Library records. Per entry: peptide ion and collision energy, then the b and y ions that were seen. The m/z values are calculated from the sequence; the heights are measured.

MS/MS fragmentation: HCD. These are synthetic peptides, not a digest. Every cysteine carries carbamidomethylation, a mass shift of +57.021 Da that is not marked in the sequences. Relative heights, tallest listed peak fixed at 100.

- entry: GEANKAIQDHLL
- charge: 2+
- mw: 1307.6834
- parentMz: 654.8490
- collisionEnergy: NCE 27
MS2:
'1122.627': 4 = y10
'1064.512': 16 = b10
'1051.589': 7 = y9
'937.547': 10 = y8
'927.453': 24 = b9
'812.426': 6 = b8
'809.452': 31 = y7
'738.414': 16 = y6
'684.367': 15 = b7
'626.338': 6 = y11++
'625.330': 15 = y5
'589.302': 88 = b11++
'571.283': 14 = b6
'561.817': 26 = y10++
'532.760': 100 = b10++
'526.298': 8 = y9++
'500.246': 4 = b5
'497.272': 10 = y4
'382.245': 11 = y3
'372.151': 8 = b4
'258.108': 9 = b3
'245.186': 7 = y2
'187.071': 11 = b2
'132.102': 7 = y1

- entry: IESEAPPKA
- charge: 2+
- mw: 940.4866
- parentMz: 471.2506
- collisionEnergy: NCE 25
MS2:
'828.410': 27 = y8
'699.367': 100 = y7
'627.298': 2 = b6
'612.335': 6 = y6
'530.246': 5 = b5
'483.293': 19 = y5
'459.209': 3 = b4
'414.709': 1 = y8++
'412.255': 43 = y4
'350.187': 3 = y7++
'330.166': 5 = b3
'315.203': 4 = y3
'243.134': 62 = b2
'218.150': 2 = y2

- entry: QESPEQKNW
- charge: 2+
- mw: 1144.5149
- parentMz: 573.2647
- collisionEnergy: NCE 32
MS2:
'1017.464': 6 = y8
'941.432': 7 = b8
'888.421': 66 = y7
'827.389': 8 = b7
'801.389': 88 = y6
'704.336': 19 = y5
'699.294': 5 = b6
'575.294': 32 = y4
'571.236': 7 = b5
'471.220': 11 = b8++
'447.235': 50 = y3
'444.714': 20 = y7++
'442.193': 19 = b4
'401.198': 100 = y6++
'345.140': 35 = b3
'319.140': 45 = y2
'258.108': 75 = b2
'205.097': 43 = y1

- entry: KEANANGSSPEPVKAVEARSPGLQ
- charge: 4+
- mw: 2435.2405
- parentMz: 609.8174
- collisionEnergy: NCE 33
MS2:
'1155.648': 4 = y11
'1089.051': 2 = b22++
'1085.486': 3 = b11
'1027.553': 12 = y10
'956.516': 9 = y9
'904.979': 4 = y18++
'876.468': 3 = y17++
'859.390': 11 = b9
'857.448': 16 = y8
'832.952': 12 = y16++
'789.436': 41 = y15++
'772.358': 8 = b8
'770.056': 2 = y23+++
'764.064': 11 = b23+++
'740.910': 7 = y14++
'728.405': 12 = y7
'727.042': 7 = y22+++
'726.370': 12 = b22+++
'685.326': 11 = b7
'657.368': 7 = y6
'646.001': 2 = b19+++
'641.307': 1 = b13++
'628.305': 5 = b6
'627.862': 2 = y12++
'591.773': 1 = b12++
'578.328': 14 = y11++
'526.626': 18 = y15+++
'514.262': 16 = b5
'501.267': 3 = y5
'443.225': 7 = b4
'414.235': 8 = y4
'386.683': 2 = b8++
'343.167': 13 = b7++
'329.182': 7 = b3
'314.656': 6 = b6++
'260.160': 5 = y2
'258.145': 4 = b2
'147.076': 100 = y1